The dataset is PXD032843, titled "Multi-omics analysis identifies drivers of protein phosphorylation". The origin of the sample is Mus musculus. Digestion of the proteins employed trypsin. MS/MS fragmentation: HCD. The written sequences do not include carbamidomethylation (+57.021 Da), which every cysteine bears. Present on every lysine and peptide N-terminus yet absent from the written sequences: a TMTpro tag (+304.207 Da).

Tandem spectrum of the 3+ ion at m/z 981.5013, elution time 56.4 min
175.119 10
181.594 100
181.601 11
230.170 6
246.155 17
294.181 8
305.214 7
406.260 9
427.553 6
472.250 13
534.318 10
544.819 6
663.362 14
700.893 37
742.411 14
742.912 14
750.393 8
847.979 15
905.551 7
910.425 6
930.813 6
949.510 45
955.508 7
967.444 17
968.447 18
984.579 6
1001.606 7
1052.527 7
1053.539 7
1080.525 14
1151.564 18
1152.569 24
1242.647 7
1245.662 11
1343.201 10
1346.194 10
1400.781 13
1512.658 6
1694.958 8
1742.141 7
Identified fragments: {"y1": 175.119, "y2": 246.155, "y4": 472.250, "y6": 1001.606, "y7 2+": 544.819, "y10": 1400.781, "y10 2+": 700.893, "b1": 406.260, "b2": 534.318, "b3": 663.362, "b4": 750.393, "b5": 910.425, "b6": 967.444, "b7": 1080.525, "b8": 1151.564, "y6-NH3": 984.579, "y11-H3PO4 2+": 742.411, "a7": 1052.527, "cleaved tag": 305.214, "y11-H3PO4 2+ 13C": 742.912, "b6 13C": 968.447, "a7 13C": 1053.539, "b8 13C": 1152.569}
Leading candidate: TQESCGIAPLT[+79.9663]PSQSPKPEAR
Estimated probability: 99%
Other contenders: none
PTMs: phosphorylation on T11
Theoretical neutral mass: 2941.4866 Da
Bond coverage: 14 of 20
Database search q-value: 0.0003
Protein's organism: Mus musculus
Measured neutral mass: 2941.482 Da